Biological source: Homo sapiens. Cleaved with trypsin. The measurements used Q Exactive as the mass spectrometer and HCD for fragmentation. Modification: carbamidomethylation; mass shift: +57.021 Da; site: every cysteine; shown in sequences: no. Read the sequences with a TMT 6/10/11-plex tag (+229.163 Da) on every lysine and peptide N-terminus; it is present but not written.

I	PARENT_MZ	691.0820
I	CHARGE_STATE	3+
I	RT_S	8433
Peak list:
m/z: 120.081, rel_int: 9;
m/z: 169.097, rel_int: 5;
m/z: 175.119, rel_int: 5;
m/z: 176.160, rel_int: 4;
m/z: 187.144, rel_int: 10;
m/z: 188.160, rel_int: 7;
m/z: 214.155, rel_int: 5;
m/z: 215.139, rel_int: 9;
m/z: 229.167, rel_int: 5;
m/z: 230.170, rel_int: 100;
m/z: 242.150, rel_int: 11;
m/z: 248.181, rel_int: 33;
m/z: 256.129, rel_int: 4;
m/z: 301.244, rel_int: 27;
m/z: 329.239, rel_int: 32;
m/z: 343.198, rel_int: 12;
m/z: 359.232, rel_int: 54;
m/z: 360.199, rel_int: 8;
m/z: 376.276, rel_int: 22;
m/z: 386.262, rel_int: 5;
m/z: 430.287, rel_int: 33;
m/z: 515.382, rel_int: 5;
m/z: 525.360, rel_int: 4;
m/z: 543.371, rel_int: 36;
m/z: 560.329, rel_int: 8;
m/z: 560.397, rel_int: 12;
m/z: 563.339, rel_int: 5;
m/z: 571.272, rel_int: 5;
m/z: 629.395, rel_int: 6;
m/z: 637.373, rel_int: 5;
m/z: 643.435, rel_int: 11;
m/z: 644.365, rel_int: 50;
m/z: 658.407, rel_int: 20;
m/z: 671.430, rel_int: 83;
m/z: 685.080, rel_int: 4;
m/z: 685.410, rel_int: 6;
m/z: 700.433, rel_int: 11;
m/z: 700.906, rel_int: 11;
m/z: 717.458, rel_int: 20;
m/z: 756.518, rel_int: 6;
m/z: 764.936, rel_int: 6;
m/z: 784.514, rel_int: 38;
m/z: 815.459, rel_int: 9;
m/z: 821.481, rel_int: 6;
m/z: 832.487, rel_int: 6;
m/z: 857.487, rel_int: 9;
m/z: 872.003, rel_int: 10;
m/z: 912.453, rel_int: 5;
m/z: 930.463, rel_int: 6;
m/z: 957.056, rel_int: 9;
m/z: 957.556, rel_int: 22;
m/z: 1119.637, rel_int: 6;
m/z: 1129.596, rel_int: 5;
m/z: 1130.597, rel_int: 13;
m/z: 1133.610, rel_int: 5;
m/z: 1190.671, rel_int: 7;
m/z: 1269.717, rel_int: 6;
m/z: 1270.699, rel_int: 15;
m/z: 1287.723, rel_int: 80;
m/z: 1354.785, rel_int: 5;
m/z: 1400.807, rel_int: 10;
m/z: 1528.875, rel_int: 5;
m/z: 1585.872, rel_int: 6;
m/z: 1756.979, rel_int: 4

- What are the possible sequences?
  VTLQIPASSLDANRK - near certain, 99%

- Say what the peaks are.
  intact tag 230.170 | b4 671.430 | y10 1287.723 | y4++ 359.232 | y10++ 644.365 | b5 784.514 | b3 543.371 | b2 430.287 | b1 329.239 | a1 301.244 | y1 376.276 | y4 717.458 | y10-NH3 1270.699 | int. TLQ 343.198 | y4-NH3 700.433 | a4 643.435 | y11++ 700.906 | int. LQ 242.150 | y14++ 872.003 | int. TL-CO 187.144 | y11 1400.807 | y5-NH3 815.459 | int. TL 215.139 | y9 1190.671 | precursor-NH3+++ 685.410 | a5 756.518 | y8 1119.637 | y12++ 764.936 | y3-NH3 629.395 | y13++ 821.481 | y5 832.487 | y10-H2O 1269.717 | int. LQ-CO 214.155 | y12 1528.875 | int. PASSLD 571.272 | b11 1354.785 | int. PA 169.097 | precursor-H2O+++ 685.080 | int. PAS 256.129 | b3-H2O 525.360

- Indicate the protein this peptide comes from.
  Kinesin-like protein KIF13B (KIF13B, Q9NQT8), residues 715 to 729.

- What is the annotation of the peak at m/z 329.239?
  m/z 329.239 is due to b1, that is, the first residue (V), charge 1+.